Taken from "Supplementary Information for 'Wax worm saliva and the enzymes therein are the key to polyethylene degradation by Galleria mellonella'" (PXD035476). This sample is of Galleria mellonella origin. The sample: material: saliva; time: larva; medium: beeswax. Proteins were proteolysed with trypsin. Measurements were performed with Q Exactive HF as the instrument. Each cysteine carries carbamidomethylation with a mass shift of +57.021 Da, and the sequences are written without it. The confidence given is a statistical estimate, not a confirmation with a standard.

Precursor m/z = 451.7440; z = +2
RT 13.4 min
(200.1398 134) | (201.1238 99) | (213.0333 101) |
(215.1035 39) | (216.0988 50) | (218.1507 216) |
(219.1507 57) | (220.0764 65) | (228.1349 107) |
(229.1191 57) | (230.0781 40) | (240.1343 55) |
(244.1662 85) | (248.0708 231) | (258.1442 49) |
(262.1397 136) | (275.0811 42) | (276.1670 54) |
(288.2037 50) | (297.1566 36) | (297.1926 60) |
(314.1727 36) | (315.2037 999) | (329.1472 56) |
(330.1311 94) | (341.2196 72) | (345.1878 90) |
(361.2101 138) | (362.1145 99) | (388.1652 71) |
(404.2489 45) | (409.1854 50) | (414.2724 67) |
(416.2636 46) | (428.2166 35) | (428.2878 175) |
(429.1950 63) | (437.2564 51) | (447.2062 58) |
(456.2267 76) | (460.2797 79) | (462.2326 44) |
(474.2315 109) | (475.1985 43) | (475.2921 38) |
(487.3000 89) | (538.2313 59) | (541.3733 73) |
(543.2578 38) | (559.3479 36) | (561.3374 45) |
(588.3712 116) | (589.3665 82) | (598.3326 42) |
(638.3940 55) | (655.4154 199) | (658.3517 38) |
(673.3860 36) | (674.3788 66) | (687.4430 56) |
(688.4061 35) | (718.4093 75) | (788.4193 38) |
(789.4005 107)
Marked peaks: 218.1507: y2, 315.2037: y3, 428.2878: y4, 541.3733: y5, 655.4154: y6, 248.0708: b2, 362.1145: b3, 475.1985: b4, 200.1398: y2-H2O, 201.1238: y2-NH3, 297.1926: y3-H2O, 638.3940: y6-NH3, 220.0764: a2, 447.2062: a4, 341.2196: internal NLL, 388.1652: internal CNL
Best match: SCNLLPAK [firm, 99%]
Formula: C38H67N11O12S | Calculated mass: 901.4691 Da | Precursor mass error: +4.8 ppm | Cleavages seen: 5 of 7 | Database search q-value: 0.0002 | Protein's organism: Galleria mellonella | Order not shown by the fragments: S1-C2, A7-K8